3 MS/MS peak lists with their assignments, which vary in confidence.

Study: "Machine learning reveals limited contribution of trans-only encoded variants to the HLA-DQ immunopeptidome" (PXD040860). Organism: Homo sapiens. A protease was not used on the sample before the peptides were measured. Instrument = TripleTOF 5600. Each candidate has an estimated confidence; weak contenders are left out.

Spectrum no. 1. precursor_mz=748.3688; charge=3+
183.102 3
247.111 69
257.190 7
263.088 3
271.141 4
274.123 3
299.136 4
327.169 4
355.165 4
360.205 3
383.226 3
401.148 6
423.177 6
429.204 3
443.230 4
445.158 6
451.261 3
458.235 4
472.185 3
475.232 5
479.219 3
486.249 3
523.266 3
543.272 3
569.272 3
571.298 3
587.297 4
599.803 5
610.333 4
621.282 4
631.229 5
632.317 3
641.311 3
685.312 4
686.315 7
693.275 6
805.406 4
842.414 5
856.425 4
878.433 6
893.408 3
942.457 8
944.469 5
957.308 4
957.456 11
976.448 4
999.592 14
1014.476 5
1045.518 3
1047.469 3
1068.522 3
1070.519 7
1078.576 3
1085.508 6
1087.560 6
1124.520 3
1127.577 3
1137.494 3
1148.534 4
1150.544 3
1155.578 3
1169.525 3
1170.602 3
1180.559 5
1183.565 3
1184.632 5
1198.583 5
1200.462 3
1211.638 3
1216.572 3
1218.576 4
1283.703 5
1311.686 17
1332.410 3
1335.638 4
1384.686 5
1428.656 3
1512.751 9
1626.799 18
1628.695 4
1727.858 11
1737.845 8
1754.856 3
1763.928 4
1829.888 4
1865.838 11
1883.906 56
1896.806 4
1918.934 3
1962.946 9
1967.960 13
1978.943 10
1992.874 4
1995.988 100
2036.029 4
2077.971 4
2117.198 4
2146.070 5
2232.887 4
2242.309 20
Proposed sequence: KPVMDDQRDLISNNEQLPM
Reliability: secure, 99%
PTMs: none | Molecular formula: C93H155N27O33S2 | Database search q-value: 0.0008
Annotation:
m/z 247.111: y2
m/z 360.205: y3
m/z 1045.518: y9
m/z 1918.934: y16
m/z 571.298: b5
m/z 686.315: b6
m/z 1085.508: b9
m/z 543.272: b9++
m/z 1198.583: b10
m/z 599.803: b10++
m/z 1311.686: b11
m/z 1512.751: b13
m/z 1626.799: b14
m/z 878.433: b15++
m/z 1883.906: b16
m/z 942.457: b16++
m/z 1068.522: b9-NH3
m/z 1180.559: b10-H2O
m/z 805.406: b14-NH3++
m/z 1737.845: b15-H2O
m/z 1865.838: b16-H2O
m/z 1978.943: b17-H2O
m/z 1170.602: a10
m/z 1283.703: a11

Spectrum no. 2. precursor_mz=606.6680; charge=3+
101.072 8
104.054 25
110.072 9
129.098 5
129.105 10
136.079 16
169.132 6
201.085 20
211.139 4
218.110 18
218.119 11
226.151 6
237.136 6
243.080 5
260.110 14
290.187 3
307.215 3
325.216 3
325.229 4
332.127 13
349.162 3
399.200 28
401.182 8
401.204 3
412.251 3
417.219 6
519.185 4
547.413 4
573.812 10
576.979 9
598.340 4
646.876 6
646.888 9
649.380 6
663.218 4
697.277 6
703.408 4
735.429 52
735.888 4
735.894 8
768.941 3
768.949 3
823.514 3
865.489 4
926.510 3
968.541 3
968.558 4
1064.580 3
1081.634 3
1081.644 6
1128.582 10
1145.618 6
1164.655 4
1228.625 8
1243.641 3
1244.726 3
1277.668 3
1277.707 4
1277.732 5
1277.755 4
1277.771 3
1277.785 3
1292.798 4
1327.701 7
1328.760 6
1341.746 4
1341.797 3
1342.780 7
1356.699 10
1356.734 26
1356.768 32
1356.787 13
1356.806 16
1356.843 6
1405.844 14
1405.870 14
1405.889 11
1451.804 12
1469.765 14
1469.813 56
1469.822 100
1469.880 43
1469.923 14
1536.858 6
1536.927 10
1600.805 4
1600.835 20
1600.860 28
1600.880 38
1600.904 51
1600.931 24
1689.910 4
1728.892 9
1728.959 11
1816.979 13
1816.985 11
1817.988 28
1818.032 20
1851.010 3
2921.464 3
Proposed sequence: KPVSKMRM[Oxidation]ATPLLMQA
Reliability: uncertain, 55%
Next best: KPVSKM[Oxidation]RMATPLLMQA [uncertain, 40%]
The site of the modification is ambiguous.
Annotation for the leading candidate:
m/z 218.110: y2
m/z 349.162: y3
m/z 1689.910: y15
m/z 226.151: b2
m/z 325.229: b3
m/z 412.251: b4
m/z 573.812: b10++
m/z 1243.641: b11
m/z 1356.734: b12
m/z 1469.822: b13
m/z 735.429: b13++
m/z 1600.880: b14
m/z 1728.959: b15
m/z 201.085: y2-NH3
m/z 332.127: y3-NH3
m/z 307.215: b3-H2O
m/z 1128.582: b10-H2O
m/z 1405.844: b13-CH4SO
m/z 1451.804: b13-H2O
m/z 1328.760: a12
m/z 1817.988: prec
m/z 101.072: immonium Q
m/z 104.054: immonium M

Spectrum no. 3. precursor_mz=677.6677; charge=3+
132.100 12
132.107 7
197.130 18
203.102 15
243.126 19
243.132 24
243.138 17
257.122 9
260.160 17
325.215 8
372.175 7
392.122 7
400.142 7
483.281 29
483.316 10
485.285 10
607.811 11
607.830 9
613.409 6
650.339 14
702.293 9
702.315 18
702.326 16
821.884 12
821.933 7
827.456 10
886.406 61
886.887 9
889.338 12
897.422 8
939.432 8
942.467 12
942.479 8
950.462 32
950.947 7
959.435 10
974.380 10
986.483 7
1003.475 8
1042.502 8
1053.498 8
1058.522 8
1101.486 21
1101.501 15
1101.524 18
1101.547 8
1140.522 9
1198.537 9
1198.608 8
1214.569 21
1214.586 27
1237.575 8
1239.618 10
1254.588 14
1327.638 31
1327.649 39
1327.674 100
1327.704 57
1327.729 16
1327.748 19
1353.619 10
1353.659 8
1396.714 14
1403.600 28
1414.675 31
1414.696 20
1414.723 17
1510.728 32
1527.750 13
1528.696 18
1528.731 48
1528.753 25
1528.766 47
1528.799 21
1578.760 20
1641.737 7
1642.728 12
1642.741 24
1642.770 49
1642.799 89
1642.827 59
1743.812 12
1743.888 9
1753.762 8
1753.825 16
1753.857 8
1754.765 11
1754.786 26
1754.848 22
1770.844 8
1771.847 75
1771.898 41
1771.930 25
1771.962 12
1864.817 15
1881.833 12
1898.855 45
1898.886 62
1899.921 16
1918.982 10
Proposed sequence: KPVM[Oxidation]DDQRDLISNNEQL
Reliability: secure, 99%
PTMs: oxidation on M4 | Molecular formula: C83H139N25O32S | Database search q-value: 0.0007
Annotation:
m/z 132.100: y1
m/z 260.160: y2
m/z 325.215: b3
m/z 702.315: b6
m/z 986.483: b8
m/z 1101.501: b9
m/z 1214.586: b10
m/z 607.811: b10++
m/z 1327.674: b11
m/z 1414.696: b12
m/z 1528.753: b13
m/z 1642.799: b14
m/z 821.884: b14++
m/z 1771.847: b15
m/z 886.406: b15++
m/z 1899.921: b16
m/z 950.462: b16++
m/z 243.132: y2-NH3
m/z 372.175: y3-NH3
m/z 1642.770: y14-CH4SO
m/z 1396.714: b12-H2O
m/z 1510.728: b13-H2O
m/z 1753.825: b15-H2O
m/z 1754.786: b15-NH3
m/z 1881.833: b16-H2O